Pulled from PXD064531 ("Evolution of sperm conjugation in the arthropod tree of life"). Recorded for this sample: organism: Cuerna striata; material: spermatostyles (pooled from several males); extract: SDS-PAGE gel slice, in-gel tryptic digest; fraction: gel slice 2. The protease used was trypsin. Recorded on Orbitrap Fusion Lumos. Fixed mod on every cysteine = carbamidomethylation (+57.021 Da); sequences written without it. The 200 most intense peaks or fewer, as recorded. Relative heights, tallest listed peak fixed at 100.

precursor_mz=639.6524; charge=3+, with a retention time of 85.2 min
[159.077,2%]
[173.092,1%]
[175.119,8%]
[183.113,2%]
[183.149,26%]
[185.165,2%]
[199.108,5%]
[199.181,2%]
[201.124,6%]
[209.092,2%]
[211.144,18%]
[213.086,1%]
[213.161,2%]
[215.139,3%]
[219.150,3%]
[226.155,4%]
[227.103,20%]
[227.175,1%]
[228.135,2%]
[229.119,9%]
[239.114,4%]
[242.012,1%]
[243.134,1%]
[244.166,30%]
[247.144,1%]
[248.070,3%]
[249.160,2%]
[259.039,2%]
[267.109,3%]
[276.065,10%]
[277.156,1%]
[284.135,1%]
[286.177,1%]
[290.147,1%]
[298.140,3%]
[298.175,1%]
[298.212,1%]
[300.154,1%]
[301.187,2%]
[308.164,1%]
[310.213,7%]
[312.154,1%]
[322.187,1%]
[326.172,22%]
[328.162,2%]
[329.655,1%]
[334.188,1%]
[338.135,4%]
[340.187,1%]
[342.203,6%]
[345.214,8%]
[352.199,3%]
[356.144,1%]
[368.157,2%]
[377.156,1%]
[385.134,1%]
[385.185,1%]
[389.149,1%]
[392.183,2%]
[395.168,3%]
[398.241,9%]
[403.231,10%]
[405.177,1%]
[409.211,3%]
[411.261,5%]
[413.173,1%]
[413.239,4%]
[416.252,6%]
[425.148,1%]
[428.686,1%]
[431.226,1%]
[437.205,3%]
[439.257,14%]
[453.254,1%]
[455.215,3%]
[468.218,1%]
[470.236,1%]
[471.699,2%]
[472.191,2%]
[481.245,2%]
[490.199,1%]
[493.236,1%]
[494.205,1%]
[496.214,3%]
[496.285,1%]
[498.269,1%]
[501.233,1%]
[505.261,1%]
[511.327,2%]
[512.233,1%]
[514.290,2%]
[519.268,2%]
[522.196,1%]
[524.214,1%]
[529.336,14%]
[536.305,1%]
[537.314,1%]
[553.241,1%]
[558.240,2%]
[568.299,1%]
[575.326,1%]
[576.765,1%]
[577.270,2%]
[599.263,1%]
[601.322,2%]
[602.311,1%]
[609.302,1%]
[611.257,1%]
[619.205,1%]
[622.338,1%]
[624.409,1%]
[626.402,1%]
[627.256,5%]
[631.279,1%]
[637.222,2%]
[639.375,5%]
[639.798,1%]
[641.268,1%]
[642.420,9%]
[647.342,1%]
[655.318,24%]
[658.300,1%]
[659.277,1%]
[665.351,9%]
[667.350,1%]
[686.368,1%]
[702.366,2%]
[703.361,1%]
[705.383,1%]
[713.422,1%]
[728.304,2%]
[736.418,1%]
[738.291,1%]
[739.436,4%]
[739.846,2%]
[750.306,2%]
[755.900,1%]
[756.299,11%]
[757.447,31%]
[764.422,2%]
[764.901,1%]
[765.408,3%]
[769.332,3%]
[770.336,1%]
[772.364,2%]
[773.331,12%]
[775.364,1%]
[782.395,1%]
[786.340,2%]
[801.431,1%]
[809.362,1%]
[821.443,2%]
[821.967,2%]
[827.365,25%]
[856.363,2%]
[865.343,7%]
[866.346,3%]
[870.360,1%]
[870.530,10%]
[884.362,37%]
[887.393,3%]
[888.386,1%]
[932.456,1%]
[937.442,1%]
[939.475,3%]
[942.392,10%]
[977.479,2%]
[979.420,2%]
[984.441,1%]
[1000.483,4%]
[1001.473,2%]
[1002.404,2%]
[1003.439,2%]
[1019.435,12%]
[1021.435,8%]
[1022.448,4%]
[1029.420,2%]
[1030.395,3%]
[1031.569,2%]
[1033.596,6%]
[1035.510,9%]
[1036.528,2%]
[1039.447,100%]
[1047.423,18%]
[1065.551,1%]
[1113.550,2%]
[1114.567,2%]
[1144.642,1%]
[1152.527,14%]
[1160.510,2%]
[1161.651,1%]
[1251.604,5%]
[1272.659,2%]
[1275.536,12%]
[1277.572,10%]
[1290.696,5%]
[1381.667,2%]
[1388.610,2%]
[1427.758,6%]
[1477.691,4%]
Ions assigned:
226.155  y2-18
244.166  y2
248.070  a2
276.065  b2
286.177  internal LAT
298.212  internal LLA
334.188  internal LTH-18
342.203  internal LDL
345.214  y3
352.199  internal LTH
368.157  internal THE
377.156  internal HEQ-18
389.149  b3
392.183  internal YLD
395.168  internal HEQ
398.241  y4-18
413.239  internal DLLA
416.252  y4
472.191  b4-18
481.245  internal LTHE
490.199  b4
496.214  internal THEQ
511.327  y5-18
512.233  internal CLTH
524.214  b8^2
529.336  y5
599.263  a5
624.409  y6-18
627.256  b5
642.420  y6
705.383  y12-18^2
728.304  a6
738.291  b6-18
739.436  y7-18
755.900  y13-18^2
756.299  b6
757.447  y7
764.901  y13^2
821.443  y14^2
856.363  a7
870.530  y8
884.362  b7
1029.420  b8-18
1030.395  b8-17
1033.596  y9
1047.423  b8
1160.510  b9
1161.651  y10
1275.536  b10
1290.696  y11
1388.610  b11
1427.758  y12
Best match: DCLTHEQYLDLLATPK
Assignment confidence: almost certain, 99%
Modifications: only the fixed ones
Theoretical neutral mass: 1915.9350 Da
Precursor error: +0.2 ppm
Bond coverage: 13 of 15
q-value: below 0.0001
Protein match: Uncharacterized protein (g.23425, A0A1B6G8Q9)
Protein positions: 78-93